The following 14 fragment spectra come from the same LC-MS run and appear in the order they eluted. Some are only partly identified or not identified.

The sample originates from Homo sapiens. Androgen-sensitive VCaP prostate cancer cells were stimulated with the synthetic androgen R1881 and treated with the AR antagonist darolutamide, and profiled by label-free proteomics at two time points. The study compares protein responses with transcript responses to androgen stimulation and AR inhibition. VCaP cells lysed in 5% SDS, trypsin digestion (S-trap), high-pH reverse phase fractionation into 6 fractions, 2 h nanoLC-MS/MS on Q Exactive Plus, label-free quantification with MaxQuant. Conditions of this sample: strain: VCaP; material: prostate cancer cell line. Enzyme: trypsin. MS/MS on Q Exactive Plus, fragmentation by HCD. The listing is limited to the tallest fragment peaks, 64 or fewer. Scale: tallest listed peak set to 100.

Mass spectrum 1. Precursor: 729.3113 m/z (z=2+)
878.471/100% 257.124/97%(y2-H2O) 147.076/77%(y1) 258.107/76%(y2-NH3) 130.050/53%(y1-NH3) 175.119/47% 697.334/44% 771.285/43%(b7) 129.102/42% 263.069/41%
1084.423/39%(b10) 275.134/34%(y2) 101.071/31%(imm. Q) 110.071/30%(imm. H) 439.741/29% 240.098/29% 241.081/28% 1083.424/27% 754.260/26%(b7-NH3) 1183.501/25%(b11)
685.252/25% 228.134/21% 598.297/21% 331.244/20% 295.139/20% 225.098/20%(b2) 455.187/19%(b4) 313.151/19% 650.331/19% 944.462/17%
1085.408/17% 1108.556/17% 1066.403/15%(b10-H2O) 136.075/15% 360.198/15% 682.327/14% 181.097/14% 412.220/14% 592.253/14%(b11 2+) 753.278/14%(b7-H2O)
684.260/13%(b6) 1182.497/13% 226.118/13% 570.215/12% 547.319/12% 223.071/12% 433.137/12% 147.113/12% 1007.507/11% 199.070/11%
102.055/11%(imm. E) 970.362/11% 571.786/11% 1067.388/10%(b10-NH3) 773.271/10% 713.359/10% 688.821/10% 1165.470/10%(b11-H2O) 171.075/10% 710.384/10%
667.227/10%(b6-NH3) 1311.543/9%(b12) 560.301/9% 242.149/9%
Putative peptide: HSTENDSPTN[+0.9840]VQQ
Confidence: 65%
Next best: HSTEN[+0.9840]DSPTNVQQ (confidence 15%); anything else (confidence 20%)
Too few site-determining ions to place the modification firmly.

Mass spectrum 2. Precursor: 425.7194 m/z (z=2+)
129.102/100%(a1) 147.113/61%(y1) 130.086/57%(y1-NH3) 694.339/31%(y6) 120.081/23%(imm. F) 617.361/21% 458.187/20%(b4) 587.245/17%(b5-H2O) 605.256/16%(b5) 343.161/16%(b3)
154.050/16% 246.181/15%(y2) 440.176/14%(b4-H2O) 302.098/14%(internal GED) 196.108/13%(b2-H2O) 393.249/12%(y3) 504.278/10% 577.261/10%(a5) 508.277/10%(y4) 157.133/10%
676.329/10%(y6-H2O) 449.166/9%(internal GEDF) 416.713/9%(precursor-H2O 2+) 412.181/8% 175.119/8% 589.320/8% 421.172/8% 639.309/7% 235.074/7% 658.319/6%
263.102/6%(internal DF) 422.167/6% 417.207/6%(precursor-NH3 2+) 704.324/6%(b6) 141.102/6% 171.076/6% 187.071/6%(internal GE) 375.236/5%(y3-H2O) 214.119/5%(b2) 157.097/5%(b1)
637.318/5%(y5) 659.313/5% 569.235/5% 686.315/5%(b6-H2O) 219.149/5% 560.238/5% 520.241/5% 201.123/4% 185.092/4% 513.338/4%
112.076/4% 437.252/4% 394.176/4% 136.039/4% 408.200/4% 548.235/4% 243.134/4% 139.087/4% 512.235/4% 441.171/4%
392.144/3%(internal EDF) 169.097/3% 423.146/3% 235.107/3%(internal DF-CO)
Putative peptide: [+27.9949]-KGEDFVK
Confidence: 90%

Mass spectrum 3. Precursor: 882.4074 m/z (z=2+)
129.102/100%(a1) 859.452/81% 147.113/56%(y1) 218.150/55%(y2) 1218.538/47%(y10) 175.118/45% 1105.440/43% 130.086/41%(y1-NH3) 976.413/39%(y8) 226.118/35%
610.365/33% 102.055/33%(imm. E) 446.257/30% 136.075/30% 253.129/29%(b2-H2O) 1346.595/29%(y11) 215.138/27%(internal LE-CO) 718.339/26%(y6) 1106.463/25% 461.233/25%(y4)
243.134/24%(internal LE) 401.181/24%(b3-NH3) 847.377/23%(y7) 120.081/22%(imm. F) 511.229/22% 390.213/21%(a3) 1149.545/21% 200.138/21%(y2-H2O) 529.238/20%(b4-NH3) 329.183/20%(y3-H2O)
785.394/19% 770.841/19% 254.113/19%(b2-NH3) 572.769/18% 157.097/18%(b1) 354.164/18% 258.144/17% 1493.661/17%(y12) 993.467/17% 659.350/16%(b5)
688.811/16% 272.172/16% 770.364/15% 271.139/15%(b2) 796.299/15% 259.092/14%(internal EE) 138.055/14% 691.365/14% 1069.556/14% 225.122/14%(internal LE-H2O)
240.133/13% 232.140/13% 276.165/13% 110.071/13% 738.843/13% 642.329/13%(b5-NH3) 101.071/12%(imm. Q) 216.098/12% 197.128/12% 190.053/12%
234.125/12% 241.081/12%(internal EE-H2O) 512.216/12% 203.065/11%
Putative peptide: [+27.9949]-KNFQLEEEEQNEAK
Confidence: 90%

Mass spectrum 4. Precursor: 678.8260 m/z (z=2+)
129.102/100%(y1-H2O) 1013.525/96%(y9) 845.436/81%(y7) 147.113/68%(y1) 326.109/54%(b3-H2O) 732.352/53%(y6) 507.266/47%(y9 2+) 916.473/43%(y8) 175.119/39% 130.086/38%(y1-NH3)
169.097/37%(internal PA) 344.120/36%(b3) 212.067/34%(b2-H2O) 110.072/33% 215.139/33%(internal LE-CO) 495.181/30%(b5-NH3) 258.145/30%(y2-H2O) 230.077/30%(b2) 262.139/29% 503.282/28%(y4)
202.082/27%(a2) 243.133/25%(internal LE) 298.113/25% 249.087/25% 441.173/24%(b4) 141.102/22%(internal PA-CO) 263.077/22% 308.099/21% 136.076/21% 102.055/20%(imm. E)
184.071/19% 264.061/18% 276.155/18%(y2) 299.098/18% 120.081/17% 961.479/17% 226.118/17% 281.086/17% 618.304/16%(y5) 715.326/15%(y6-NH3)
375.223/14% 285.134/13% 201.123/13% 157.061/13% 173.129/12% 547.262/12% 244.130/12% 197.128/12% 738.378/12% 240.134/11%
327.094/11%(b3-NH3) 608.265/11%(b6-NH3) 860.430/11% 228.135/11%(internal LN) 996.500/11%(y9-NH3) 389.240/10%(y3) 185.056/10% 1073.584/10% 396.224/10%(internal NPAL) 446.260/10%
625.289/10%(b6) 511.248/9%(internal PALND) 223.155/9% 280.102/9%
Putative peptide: [+27.9949]-NSNPALNDNLEK
Confidence: 80%
Next best: anything else (confidence 20%)

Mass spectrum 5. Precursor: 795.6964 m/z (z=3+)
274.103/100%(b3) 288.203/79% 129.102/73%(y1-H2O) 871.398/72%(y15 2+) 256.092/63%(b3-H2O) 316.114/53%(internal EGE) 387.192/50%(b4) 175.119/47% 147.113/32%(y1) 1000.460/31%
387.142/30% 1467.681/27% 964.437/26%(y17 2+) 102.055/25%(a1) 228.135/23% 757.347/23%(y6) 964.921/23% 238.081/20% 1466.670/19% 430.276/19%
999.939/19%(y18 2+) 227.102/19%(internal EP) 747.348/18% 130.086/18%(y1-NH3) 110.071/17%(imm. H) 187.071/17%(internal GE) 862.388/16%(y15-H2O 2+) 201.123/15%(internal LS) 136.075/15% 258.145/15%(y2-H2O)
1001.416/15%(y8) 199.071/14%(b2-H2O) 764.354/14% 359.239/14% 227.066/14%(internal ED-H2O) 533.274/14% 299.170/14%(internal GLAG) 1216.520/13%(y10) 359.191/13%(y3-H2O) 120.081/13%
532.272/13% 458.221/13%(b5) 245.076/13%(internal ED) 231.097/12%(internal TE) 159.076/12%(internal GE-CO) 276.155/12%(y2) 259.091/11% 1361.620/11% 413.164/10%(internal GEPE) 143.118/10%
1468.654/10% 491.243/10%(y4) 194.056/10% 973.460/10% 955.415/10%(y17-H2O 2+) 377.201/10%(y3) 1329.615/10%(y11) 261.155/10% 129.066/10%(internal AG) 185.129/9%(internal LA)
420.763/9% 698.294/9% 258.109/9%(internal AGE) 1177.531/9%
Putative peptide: [+27.9949]-TSGLAGEPEGELSKEDHENTEK
Confidence: 90%

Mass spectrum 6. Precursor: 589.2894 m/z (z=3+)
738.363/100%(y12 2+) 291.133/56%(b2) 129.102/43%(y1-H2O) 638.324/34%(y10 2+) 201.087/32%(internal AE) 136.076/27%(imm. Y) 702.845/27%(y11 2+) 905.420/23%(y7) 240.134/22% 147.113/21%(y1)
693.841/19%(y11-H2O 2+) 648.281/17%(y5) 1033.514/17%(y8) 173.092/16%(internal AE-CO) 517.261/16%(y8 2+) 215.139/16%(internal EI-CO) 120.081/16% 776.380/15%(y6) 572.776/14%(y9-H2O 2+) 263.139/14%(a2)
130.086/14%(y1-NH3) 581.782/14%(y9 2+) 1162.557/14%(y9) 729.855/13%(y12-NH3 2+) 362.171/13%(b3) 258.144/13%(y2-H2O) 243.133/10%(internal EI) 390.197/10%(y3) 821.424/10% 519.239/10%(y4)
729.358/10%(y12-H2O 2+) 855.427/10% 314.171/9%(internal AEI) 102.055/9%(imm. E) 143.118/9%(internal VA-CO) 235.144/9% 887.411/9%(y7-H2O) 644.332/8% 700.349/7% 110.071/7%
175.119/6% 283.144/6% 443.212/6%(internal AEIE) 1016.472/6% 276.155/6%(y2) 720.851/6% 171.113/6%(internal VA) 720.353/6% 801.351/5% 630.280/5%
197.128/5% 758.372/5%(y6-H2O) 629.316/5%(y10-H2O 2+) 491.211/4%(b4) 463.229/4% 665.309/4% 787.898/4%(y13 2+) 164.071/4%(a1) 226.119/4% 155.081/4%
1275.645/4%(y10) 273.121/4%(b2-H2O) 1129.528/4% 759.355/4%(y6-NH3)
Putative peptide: [+27.9949]-YVAEIEKEKEENEK
Confidence: 85%
Next best: anything else (confidence 15%)

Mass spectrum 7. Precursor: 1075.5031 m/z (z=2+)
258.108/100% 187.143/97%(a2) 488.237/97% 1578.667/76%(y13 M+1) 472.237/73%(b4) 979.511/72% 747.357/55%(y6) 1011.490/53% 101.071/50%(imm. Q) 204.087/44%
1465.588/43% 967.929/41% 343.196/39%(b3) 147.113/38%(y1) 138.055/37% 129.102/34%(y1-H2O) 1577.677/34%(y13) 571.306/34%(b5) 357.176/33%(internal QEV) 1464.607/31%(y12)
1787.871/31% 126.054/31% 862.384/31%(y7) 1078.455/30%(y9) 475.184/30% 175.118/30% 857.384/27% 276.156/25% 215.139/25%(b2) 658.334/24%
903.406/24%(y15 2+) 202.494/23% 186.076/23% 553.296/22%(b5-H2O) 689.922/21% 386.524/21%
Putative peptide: TIQEVLEEQSEDEDREAK via the M+2 peak
Confidence: 70%
Next best: TIQEVLEEQ[+0.9840]SEDEDREAK via the M+1 peak (confidence 30%)
The 1 Da shift has two readings: isotope or deamidation.

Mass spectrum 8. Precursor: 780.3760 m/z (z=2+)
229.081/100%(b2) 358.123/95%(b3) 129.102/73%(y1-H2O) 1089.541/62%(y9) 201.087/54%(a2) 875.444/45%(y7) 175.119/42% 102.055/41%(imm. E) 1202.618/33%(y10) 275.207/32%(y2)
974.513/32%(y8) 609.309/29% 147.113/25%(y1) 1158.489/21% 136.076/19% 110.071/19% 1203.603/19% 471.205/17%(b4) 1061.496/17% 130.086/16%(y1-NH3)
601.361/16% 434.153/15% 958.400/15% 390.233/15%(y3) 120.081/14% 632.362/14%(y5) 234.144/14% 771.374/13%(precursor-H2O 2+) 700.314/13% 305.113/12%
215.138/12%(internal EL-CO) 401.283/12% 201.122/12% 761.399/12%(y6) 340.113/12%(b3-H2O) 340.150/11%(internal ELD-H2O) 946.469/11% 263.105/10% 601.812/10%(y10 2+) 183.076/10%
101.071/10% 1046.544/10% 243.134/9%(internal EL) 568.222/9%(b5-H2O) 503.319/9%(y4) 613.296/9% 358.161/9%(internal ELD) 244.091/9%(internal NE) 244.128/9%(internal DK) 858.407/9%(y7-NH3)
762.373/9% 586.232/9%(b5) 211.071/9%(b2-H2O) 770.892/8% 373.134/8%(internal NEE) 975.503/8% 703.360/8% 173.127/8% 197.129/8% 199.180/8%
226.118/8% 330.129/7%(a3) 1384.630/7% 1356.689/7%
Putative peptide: [+27.9949]-EAELDVNEELDKK
Confidence: 85%
Next best: anything else (confidence 15%)

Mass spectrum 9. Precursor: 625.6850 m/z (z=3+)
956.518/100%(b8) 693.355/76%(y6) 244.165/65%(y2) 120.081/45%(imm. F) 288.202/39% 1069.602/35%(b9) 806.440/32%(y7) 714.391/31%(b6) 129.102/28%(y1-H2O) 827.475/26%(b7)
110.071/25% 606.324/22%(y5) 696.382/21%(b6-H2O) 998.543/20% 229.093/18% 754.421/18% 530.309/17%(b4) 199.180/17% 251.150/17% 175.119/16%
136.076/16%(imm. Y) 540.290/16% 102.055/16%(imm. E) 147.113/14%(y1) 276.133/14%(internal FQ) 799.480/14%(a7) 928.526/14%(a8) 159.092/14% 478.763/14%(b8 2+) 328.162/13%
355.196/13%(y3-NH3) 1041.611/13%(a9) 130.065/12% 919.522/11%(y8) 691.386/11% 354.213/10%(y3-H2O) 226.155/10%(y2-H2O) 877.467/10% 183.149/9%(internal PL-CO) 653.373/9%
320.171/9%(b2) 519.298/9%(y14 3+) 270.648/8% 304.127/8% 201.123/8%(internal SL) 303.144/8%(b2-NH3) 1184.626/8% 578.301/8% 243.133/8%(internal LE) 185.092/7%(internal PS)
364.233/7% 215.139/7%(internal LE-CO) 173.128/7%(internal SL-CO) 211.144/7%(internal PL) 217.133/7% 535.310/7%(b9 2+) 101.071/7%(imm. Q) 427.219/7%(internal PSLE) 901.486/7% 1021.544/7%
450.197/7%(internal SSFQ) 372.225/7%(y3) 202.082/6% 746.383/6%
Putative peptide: YRPLPSLELISSFQPK
Confidence: 99%

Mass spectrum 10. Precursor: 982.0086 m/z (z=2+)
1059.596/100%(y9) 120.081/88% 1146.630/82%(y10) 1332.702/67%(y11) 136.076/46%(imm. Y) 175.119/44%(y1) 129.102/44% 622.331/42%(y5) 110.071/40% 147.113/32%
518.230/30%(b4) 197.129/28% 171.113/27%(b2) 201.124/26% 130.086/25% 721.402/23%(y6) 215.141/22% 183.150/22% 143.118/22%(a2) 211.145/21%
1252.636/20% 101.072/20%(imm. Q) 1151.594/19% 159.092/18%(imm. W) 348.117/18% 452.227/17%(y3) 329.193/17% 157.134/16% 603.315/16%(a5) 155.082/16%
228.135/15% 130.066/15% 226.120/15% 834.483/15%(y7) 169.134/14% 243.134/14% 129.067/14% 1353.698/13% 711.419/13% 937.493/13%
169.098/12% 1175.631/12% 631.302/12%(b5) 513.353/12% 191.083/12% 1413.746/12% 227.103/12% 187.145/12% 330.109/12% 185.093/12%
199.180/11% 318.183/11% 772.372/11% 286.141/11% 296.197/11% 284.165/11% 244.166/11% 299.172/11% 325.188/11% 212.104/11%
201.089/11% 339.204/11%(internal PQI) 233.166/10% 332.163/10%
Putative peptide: GLEW[+31.9898]LWSPQIVGLYNR
Confidence: 90%

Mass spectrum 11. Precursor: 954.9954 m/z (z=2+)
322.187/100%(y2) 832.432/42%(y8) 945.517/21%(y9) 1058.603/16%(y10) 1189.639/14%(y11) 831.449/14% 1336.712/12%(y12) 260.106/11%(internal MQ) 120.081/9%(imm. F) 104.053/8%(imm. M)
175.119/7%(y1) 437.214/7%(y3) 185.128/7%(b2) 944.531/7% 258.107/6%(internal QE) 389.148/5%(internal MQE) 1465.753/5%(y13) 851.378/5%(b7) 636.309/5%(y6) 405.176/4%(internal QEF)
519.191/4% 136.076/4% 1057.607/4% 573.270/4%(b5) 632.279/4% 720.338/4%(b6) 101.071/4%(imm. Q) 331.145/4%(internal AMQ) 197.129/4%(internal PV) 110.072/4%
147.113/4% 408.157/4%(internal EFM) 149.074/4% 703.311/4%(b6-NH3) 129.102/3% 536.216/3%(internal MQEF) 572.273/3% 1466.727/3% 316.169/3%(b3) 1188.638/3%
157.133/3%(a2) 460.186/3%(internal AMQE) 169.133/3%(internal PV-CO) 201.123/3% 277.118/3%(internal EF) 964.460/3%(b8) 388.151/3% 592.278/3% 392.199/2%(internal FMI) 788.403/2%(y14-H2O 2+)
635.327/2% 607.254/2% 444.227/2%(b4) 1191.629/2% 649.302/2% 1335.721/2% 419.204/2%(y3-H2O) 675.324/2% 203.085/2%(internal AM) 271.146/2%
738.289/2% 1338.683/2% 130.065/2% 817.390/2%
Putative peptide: LAMQEFMILPVGAAN[+0.9840]FR
Confidence: 99%

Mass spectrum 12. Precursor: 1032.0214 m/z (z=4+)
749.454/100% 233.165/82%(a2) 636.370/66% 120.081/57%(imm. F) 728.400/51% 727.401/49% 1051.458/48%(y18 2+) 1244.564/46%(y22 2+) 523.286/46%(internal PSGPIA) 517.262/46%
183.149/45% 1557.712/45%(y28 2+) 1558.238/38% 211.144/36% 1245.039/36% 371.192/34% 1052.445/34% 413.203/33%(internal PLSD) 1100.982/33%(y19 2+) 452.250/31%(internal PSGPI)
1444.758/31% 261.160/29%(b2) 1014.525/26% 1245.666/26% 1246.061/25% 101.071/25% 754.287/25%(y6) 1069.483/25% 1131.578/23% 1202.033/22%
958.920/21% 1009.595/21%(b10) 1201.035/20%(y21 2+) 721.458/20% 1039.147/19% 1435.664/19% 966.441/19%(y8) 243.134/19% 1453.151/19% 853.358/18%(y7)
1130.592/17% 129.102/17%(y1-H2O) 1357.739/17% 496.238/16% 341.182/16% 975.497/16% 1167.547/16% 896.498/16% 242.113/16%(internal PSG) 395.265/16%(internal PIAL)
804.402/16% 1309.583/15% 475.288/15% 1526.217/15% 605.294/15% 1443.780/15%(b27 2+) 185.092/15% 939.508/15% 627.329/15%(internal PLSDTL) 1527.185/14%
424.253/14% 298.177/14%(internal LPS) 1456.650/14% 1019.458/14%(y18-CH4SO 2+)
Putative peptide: FLPSGPIALLPLSDTLSSLVWSTSHEHAAELVSM[+15.9949]DEEK via the M+2 peak
Confidence: 90%

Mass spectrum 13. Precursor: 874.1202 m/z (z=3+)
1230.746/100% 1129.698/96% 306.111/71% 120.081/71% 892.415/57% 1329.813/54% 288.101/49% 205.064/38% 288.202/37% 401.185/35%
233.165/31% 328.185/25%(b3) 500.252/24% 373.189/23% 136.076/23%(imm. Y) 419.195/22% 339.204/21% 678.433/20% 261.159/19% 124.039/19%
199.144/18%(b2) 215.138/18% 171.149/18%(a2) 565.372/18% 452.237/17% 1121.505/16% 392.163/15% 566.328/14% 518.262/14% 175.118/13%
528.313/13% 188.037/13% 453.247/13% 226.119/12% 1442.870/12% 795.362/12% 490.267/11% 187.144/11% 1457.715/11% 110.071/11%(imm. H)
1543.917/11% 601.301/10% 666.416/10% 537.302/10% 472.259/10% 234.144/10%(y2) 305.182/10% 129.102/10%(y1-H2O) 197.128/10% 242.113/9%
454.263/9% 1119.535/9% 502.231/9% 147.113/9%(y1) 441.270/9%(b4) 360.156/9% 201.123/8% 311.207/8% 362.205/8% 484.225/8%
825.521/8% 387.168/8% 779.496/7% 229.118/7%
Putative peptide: VVELLASALM[+15.9949]DLVQGVYHENSTSK via the M+1 peak
Confidence: 65%
Next best: anything else (confidence 35%)

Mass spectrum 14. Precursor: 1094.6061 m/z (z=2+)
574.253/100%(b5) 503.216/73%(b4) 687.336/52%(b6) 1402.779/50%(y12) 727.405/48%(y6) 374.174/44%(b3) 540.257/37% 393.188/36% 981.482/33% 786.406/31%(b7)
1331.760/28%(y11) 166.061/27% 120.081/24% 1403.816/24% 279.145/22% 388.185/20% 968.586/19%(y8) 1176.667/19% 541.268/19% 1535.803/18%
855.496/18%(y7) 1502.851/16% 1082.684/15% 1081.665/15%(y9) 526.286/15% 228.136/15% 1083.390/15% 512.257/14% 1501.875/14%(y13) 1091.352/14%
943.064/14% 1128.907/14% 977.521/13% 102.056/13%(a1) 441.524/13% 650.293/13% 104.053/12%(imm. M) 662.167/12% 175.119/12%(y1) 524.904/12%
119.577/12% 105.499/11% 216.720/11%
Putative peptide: [+27.9949]-TLMEALVASYLIKPEVQVR
Confidence: 90%